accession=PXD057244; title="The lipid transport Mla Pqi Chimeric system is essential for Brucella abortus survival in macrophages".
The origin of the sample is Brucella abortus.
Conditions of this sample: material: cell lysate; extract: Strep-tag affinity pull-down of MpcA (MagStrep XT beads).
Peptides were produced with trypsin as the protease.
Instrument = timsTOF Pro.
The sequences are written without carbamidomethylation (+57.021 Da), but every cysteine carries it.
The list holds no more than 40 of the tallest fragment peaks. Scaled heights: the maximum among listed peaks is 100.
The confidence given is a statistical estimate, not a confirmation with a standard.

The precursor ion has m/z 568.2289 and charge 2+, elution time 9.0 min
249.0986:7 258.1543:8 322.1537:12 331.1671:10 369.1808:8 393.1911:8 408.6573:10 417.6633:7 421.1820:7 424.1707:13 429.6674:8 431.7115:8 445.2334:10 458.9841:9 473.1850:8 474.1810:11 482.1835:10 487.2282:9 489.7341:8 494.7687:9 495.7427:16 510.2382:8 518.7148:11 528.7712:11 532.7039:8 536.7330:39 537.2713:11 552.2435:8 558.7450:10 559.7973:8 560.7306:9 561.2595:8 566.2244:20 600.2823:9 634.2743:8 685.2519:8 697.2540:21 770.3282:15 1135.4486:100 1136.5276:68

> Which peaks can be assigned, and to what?
y2 +M[+15.9949]R 322.1537 | y4 +DE 566.2244 | y5 +M 697.2540 | y6^2+ +H 417.6633 | y7^2+ +E 482.1835 | y8^2+ +T 532.7039 | b6 685.2519 | y2-CH4SO 258.1543 | y6-H2O^2+ 408.6573 | y7-H2O^2+ 473.1850 | b4-H2O 421.1820 | parent 1135.4486

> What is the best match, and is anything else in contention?
ATEHMDEM[+15.9949]R (confidence 99%)

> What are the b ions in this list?
b6.

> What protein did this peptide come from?
Cysteine--tRNA ligase (cysS, Q57E65), residues 128 to 136.

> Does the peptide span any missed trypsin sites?
None.

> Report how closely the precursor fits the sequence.
With a calculated m/z of 568.2290, the error comes to -0.1 ppm.